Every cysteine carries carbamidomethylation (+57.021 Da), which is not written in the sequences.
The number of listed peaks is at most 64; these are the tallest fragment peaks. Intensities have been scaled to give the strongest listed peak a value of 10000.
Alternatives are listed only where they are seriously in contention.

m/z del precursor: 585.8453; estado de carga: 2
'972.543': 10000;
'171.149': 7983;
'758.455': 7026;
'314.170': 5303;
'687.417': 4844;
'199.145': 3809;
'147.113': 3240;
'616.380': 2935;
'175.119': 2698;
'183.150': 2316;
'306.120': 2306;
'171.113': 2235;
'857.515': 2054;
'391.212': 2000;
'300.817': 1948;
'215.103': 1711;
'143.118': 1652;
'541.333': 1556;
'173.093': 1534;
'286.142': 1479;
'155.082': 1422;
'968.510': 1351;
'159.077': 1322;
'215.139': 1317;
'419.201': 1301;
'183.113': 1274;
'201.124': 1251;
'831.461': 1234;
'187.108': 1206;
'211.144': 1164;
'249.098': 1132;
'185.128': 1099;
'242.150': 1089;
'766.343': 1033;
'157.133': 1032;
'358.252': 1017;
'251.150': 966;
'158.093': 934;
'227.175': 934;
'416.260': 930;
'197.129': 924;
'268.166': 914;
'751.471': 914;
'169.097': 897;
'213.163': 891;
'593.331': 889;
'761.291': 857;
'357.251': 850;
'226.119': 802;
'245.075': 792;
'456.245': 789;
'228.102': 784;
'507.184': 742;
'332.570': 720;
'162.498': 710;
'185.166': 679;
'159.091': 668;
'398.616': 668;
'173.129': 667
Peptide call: VVDVAASLAGLR 99%
Chemical formula: C51H91N15O16
Monoisotopic mass: 1169.6768 Da
Mass error: -0.7 ppm
Share of listed intensity explained: 60%
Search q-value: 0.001
Fragment assignments:
175.119	y1+
416.260	y4+
616.380	y6+
687.417	y7+
758.455	y8+
857.515	y9+
972.543	y10+
199.145	b2+
314.170	b3+
158.093	y1-NH3+
171.149	a2+
143.118	VA-CO internal
157.133	LA-CO internal
159.077	AS internal
171.113	VA internal
173.129	SL-CO internal
183.113	SL-H2O internal
185.128	LA internal
187.108	VD-CO internal
201.124	SL internal
215.103	VD internal
242.150	VAA internal
286.142	DVA internal

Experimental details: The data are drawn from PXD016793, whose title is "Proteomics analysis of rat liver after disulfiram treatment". The biological material was derived from Rattus norvegicus. The sample: strain: Sprague-Dawley; material: liver; treatment: none (standard diet alone); dose: 0 mg/kg body weight; medium: standard diet; time: 12 weeks. The digest was prepared with trypsin. Tandem mass spectra were obtained on Q Exactive by means of HCD fragmentation.